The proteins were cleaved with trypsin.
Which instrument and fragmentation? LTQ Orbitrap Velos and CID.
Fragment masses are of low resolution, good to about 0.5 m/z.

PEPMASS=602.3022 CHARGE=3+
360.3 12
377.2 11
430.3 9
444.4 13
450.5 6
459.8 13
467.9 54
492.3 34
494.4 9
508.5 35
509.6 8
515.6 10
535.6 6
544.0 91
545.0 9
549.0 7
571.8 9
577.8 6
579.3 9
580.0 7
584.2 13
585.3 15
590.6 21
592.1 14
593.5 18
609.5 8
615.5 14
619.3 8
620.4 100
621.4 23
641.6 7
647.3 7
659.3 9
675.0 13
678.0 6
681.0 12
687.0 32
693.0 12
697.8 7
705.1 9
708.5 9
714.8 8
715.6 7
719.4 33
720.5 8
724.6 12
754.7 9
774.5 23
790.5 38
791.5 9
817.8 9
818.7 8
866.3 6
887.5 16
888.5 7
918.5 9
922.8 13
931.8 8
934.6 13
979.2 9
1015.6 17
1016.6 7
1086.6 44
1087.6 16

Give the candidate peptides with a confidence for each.
VALLDM[+15.9949]DLQAVQDMAR
Probability: 0.99

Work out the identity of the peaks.
360.3: y6²⁺ or y3-NH3; 377.2: y3; 444.4: b8²⁺; 459.8: y8²⁺; 492.3: y4; 494.4: b5-H2O; 508.5: b9²⁺; 544.0: b10²⁺; 593.5: b11²⁺; 620.4: y5; 621.4: y5 iso1; 647.3: y11²⁺; 705.1: y12²⁺; 714.8: b13²⁺; 719.4: y6; 720.5: y6 iso1; 774.5: b7; 790.5: y7; 791.5: y7 iso1; 887.5: b8; 888.5: b8 iso1; 918.5: y8; 1015.6: b9; 1016.6: b9 iso1; 1086.6: b10; 1087.6: b10 iso1

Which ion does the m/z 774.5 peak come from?
The peak at m/z 774.5 is b7: the first 7 residues (VALLDMD), charge 1+.

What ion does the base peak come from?
m/z 620.4 is labelled y5, which refers to the last 5 residues (QDMAR), charge 1+.

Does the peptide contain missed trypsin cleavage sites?
No site was missed.